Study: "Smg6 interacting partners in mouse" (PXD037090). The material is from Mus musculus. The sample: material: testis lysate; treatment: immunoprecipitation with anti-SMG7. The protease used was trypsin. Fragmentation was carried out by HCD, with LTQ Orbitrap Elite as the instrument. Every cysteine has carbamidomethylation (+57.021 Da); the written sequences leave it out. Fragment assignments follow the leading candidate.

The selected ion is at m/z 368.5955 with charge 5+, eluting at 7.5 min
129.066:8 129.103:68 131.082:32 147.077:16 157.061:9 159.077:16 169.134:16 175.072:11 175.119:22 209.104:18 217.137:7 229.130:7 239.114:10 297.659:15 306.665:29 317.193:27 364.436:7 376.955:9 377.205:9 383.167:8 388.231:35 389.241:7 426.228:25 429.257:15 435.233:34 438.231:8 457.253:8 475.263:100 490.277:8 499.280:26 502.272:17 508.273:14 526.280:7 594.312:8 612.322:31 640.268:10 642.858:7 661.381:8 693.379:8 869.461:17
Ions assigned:
m/z 131.082: a2
m/z 147.077: int SS-CO
m/z 157.061: int SS-H2O
m/z 159.077: b2
m/z 175.072: int SS
m/z 175.119: y1
m/z 209.104: int AH
m/z 229.130: y2-NH3
m/z 239.114: int HT
m/z 297.659: y6-H2O++
m/z 306.665: y6++
m/z 317.193: y3
m/z 383.167: int SSAH
m/z 388.231: y4
m/z 426.228: y9-H2O++
m/z 435.233: y9++
m/z 457.253: y5-H2O
m/z 475.263: y5
m/z 490.277: y10-H2O++
m/z 499.280: y10++
m/z 508.273: y15+++
m/z 594.312: y6-H2O
m/z 612.322: y6
m/z 642.858: y13++
m/z 693.379: y14++
m/z 869.461: y9
Best match: ASSAHTSSLKGSIHSAAAR (secure, 99%)
Mods: none; Elemental formula: C75H127N27O27; Calculated mass: 1837.9395 Da; Precursor error: +0.9 ppm; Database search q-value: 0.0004; From protein: RIKEN cDNA 4930407I10 gene (4930407I10Rik, D3Z5T8); Organism: Mus musculus; Neutral mass: 1837.941 Da; Residues the ladder does not order: A1-S2, S3-A4, S7-L9, G11-I13